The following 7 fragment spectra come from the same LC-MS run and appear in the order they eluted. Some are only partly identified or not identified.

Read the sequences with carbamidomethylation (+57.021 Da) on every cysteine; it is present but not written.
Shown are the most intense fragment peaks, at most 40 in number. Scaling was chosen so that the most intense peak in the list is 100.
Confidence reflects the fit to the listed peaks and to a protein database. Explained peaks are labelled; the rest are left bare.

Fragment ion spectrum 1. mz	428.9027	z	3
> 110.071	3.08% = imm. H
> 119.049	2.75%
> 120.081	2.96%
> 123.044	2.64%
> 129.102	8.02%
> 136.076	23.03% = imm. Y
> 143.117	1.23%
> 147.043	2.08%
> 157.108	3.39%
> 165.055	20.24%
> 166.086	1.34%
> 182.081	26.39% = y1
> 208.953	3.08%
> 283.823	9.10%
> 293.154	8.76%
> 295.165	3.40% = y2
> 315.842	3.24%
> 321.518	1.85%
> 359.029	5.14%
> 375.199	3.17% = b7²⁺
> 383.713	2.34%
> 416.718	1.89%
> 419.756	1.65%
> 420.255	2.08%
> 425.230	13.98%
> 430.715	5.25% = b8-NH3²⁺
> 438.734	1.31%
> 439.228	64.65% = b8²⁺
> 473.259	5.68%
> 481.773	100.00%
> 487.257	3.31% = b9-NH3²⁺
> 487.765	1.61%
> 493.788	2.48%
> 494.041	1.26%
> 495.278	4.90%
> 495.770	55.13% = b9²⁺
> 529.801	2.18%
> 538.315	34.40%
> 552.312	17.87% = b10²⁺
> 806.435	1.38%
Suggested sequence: RHGGRQGQIIY
ID confidence: highly likely
Next best: none close
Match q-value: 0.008
Observed mass: 1283.686 Da
Residues whose order the peaks leave open: R1-G7

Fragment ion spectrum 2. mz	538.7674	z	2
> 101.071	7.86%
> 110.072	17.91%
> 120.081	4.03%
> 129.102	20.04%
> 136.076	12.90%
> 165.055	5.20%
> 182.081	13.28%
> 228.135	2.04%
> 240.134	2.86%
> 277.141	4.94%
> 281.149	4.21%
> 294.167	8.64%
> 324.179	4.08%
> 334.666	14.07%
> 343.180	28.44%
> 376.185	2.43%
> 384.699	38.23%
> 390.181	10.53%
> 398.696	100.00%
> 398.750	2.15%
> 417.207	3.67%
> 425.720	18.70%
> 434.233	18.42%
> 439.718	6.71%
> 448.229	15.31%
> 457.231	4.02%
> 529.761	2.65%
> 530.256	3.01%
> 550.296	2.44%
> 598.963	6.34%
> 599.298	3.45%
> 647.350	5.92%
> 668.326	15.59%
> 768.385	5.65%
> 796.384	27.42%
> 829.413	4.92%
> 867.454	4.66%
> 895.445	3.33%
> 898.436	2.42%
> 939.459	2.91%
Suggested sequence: no peptide assigned
Observed mass: 1075.520 Da

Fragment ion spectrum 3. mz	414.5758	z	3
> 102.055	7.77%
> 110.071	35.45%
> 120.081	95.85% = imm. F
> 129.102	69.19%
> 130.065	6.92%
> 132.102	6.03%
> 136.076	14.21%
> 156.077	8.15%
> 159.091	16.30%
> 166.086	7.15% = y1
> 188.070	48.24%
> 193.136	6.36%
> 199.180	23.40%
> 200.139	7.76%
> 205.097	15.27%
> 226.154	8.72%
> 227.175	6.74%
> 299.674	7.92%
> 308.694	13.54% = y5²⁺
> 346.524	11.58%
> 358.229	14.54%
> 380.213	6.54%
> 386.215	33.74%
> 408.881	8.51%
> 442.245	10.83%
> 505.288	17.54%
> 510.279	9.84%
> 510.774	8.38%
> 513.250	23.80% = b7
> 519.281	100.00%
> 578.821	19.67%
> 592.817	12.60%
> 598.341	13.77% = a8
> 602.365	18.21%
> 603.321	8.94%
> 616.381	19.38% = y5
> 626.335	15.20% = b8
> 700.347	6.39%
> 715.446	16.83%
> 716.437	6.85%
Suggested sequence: GARGGGGLPPKKF
ID confidence: more likely than not
Next best: none close
Observed mass: 1240.706 Da

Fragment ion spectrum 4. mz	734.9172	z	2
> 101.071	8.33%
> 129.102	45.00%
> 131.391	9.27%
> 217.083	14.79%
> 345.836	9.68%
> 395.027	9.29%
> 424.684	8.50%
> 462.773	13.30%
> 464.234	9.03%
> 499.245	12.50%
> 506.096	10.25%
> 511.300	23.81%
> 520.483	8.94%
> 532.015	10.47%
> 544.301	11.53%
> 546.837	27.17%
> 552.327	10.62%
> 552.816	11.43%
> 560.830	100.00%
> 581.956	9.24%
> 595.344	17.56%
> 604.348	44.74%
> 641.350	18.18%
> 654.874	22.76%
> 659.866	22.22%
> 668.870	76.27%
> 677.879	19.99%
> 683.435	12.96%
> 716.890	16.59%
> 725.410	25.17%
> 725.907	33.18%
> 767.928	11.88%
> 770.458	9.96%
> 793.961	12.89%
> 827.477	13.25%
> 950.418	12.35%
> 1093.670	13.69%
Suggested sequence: unidentified
Observed mass: 1467.820 Da

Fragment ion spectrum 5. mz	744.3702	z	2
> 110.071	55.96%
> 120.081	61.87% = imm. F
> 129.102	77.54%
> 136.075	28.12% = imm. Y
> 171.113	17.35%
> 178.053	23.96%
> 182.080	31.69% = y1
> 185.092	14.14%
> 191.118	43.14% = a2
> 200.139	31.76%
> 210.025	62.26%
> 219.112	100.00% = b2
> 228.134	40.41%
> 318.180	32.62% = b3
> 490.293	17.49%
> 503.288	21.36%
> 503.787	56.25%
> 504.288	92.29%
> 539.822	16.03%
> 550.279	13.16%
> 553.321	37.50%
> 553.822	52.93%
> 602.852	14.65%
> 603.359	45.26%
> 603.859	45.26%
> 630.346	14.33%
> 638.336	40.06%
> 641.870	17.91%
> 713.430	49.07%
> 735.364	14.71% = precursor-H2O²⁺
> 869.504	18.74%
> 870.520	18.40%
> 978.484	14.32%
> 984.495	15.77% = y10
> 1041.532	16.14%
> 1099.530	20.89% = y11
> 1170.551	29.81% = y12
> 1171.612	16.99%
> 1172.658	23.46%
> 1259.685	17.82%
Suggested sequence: FAVADSSKAGATSLY
ID confidence: highly likely
Next best: none close
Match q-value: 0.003
Species: Homo sapiens
Observed mass: 1486.726 Da
Residues whose order the peaks leave open: F1-A2, S6-L14

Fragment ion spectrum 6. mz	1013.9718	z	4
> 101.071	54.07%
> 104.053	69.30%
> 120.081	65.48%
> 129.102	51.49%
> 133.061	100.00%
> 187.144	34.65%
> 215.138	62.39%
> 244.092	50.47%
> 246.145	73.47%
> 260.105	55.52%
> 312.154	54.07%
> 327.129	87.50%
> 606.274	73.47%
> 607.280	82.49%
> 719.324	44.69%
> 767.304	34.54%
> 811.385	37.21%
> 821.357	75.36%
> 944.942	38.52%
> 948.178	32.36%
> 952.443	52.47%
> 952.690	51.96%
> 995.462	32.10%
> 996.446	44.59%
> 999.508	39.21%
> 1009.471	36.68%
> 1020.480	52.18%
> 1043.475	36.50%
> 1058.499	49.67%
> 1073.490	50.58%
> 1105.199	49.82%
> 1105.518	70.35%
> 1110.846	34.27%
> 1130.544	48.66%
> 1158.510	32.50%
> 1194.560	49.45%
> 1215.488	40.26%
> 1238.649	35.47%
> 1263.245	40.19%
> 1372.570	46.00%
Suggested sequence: no reliable match
Observed mass: 4051.858 Da

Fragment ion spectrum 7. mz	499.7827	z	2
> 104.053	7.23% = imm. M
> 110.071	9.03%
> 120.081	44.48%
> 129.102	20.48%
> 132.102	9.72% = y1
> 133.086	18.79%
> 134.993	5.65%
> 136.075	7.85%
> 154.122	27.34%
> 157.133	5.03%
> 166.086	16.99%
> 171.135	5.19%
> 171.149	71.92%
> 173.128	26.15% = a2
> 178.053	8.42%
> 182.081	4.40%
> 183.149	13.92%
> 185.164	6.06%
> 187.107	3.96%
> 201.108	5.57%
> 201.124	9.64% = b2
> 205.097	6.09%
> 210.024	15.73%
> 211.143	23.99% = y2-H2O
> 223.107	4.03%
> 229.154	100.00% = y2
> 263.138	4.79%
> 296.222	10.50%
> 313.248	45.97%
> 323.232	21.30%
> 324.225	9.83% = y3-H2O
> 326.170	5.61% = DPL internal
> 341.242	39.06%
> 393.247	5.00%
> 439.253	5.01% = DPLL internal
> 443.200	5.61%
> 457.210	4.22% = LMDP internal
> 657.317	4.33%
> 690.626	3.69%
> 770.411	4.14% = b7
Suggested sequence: SLMDPLLPL
ID confidence: more likely than not
Next best: none close
Observed mass: 997.551 Da

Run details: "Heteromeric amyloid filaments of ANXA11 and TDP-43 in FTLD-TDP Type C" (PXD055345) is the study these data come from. Taxon: Homo sapiens. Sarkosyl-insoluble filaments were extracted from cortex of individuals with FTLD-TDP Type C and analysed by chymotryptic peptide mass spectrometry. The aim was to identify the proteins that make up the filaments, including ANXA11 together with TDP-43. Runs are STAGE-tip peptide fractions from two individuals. The sample: material: prefrontal cortex, sarkosyl-insoluble filament extract; clinical group: FTLD-TDP type C; extract: sarkosyl-insoluble, chymotrypsin digest; fraction: 4. Proteolysis was carried out with chymotrypsin. Data were collected with HCD fragmentation on Q Exactive Plus.